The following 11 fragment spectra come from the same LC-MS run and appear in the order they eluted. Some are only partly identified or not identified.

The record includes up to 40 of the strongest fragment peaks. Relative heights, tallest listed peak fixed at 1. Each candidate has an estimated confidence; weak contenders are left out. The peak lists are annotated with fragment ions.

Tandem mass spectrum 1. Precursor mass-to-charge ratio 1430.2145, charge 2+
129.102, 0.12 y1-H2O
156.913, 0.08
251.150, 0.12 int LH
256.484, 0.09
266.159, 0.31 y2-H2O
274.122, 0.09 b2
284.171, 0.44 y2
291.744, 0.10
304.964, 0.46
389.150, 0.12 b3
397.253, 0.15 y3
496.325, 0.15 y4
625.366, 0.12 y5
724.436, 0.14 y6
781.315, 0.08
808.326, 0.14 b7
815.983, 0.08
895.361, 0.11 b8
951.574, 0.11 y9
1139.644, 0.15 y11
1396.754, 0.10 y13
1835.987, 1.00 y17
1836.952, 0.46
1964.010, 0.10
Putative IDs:
1. IC(cam)DFSNASKPQTIQESTGGIVEVLHK with an M+1 precursor	high
Bond coverage: 13 of 25

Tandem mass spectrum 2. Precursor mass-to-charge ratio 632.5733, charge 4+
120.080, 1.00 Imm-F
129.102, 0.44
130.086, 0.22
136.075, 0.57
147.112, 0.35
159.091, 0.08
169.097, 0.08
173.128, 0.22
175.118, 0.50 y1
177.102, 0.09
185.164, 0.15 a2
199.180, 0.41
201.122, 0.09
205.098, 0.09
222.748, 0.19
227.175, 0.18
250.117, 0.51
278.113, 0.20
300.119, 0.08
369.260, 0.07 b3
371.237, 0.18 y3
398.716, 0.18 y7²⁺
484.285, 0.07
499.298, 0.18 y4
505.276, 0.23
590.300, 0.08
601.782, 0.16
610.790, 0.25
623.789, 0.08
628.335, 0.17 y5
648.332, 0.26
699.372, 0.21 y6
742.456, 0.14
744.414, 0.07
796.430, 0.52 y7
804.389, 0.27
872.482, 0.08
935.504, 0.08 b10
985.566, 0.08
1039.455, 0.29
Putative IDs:
1. VLRPPGGGSNFSLGFDEPAEQPVR with an M+1 precursor	fairly high
Bond coverage: 8 of 23

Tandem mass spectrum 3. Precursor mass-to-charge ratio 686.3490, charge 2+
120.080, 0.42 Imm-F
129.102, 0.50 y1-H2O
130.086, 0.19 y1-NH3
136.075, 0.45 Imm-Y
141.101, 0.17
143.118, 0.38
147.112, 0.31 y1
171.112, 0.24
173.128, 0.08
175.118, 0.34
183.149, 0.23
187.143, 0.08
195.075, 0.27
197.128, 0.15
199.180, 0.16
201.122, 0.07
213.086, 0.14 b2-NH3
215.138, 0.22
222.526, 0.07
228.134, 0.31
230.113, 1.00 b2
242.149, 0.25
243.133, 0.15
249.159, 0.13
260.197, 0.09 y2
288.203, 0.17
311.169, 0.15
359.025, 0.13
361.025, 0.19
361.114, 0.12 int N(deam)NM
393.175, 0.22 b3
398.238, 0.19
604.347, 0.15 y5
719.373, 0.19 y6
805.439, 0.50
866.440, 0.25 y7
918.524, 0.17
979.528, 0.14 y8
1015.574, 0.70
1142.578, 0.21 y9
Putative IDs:
1. TQYIFN(deam)NMVLK	fairly high
Precursor mass error: -5.1 ppm
Bond coverage: 7 of 10

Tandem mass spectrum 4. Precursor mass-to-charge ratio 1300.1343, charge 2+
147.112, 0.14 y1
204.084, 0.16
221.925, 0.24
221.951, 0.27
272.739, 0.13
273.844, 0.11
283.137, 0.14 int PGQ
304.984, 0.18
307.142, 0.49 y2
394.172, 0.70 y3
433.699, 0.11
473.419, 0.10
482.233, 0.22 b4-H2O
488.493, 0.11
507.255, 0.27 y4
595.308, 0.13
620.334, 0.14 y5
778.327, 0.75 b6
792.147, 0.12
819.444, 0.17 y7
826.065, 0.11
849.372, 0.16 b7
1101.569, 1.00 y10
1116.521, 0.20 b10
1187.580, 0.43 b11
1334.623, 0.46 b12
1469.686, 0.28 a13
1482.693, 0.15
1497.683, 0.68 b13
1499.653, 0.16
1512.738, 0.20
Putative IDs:
1. EVDRYDAPGIAFYPGQAQLLSC(cam)K with an M+1 precursor	high
Bond coverage: 12 of 22

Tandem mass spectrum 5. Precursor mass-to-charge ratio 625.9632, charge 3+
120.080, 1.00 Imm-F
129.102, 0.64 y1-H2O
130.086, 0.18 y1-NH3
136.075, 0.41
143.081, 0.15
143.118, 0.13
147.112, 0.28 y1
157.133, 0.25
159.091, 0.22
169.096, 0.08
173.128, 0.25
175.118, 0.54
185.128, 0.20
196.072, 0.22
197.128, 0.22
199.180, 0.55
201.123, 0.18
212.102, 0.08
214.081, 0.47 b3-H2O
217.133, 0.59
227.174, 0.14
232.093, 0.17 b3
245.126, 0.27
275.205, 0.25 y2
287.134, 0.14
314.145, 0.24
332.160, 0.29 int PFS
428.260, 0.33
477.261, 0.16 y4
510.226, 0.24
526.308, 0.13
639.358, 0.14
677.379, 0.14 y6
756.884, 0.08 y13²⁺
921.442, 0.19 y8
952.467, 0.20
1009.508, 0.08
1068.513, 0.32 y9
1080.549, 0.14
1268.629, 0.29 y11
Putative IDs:
1. GSSMPFSIFDESLSDKK with an M+1 precursor	high
Bond coverage: 9 of 16

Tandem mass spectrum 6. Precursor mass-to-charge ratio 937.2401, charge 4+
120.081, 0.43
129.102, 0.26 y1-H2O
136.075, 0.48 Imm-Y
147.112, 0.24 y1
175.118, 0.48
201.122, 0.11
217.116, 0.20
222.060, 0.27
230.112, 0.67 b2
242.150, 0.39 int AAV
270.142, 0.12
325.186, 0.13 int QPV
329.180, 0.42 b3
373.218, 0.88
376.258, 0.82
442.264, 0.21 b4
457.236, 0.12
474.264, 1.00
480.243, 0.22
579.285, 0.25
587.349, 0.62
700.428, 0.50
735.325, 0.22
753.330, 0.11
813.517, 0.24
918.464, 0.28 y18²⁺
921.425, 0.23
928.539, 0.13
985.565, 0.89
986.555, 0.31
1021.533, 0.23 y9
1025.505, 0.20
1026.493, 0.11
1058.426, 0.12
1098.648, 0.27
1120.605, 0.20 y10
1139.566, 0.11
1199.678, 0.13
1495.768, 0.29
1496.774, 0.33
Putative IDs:
1. TQVILQLQPVQQGIYEAGSENSAAVVAVETHSIHK with an M+1 precursor	low

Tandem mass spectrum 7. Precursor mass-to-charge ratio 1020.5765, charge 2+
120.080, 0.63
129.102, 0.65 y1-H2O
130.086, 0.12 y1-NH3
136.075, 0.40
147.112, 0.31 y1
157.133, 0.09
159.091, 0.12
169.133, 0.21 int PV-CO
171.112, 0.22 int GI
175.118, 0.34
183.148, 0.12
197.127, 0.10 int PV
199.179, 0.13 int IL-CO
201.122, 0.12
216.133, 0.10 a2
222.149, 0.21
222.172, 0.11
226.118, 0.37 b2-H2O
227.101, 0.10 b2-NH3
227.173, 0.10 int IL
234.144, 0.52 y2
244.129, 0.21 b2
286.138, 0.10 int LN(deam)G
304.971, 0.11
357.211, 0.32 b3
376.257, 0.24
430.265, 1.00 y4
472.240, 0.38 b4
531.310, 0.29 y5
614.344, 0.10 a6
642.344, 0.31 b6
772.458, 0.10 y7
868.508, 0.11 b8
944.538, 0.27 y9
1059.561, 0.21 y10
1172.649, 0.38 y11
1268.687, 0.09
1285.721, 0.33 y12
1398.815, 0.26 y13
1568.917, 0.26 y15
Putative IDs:
1. KDLN(deam)GILLLDTALQTPVSK	high
Precursor mass error: -6.4 ppm
Bond coverage: 13 of 18

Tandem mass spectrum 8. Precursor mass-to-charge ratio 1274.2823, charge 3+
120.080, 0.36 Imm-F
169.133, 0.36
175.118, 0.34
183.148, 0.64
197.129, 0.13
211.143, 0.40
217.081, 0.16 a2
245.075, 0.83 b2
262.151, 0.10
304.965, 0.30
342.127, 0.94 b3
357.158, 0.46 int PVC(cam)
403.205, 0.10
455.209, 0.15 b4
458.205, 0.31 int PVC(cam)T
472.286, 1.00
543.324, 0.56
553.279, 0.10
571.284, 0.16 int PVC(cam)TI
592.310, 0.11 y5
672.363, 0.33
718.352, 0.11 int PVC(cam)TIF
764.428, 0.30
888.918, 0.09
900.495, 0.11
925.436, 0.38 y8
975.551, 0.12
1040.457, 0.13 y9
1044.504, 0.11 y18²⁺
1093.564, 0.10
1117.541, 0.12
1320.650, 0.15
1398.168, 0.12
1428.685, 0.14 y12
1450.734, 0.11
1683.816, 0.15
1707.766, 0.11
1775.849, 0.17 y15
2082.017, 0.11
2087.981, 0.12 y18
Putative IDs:
1. DEPLPVC(cam)TIFSQATATPSQPHLFLQDGFESQMVK with an M+2 precursor	fairly high
Bond coverage: 9 of 33

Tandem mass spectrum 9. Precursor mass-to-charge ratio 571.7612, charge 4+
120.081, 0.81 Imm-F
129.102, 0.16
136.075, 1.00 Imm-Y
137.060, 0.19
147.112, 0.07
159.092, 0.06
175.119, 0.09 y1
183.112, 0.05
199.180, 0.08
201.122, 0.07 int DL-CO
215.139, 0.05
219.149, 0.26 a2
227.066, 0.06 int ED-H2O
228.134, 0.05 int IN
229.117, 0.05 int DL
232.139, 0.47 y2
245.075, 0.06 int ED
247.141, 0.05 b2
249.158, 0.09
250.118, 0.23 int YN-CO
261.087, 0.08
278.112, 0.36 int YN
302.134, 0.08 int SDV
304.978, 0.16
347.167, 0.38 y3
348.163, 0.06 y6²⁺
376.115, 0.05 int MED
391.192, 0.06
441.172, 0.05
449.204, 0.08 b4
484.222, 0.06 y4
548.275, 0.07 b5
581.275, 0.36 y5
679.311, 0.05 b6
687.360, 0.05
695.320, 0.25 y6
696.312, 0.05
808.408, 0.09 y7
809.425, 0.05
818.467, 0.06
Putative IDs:
1. VFSDVMEDLYNYINPHN(deam)GR	high
Precursor mass error: -4.8 ppm
Bond coverage: 11 of 18

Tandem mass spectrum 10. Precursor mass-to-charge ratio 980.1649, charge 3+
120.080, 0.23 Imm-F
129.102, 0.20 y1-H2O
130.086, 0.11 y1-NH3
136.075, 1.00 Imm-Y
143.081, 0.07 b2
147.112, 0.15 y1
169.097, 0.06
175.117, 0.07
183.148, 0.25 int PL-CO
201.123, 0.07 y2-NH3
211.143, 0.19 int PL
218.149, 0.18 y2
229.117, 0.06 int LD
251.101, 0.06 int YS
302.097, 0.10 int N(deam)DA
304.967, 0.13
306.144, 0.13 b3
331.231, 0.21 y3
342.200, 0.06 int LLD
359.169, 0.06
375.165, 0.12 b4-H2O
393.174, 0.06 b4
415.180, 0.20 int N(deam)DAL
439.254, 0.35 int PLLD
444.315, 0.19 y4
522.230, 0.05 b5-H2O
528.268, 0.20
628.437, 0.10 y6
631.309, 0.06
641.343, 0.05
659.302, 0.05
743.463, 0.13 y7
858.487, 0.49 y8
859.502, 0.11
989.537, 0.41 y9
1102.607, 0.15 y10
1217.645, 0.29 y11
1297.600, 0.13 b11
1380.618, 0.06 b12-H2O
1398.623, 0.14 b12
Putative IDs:
1. AAYSFYNIHTETPLLDLMN(deam)DALIIAK	high
Precursor mass error: -3.6 ppm
Bond coverage: 15 of 25

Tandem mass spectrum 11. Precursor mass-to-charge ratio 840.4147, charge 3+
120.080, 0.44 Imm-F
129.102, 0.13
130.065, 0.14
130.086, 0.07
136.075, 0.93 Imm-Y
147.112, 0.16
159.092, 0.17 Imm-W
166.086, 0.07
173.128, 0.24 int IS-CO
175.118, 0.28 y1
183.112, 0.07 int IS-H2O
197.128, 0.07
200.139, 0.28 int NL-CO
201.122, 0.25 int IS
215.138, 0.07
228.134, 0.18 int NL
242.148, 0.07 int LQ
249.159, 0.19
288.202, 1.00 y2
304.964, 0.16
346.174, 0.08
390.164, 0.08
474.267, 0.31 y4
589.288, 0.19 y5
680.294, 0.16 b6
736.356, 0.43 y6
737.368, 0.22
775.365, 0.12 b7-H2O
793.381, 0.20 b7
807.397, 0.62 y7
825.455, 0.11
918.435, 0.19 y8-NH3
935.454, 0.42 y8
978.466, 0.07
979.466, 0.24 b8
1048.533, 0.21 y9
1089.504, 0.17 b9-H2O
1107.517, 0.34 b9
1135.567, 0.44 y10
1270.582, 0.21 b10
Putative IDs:
1. EADNLHLWQYISLQAFDADLR with an M+1 precursor	high
Bond coverage: 14 of 20

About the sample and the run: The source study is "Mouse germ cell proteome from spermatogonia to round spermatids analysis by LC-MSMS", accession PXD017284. Source species: Mus musculus. Experimental condition: material: male germ cells; fraction: fraction 3. Digestion protease: trypsin. MS/MS on Q Exactive HF, fragmentation by HCD.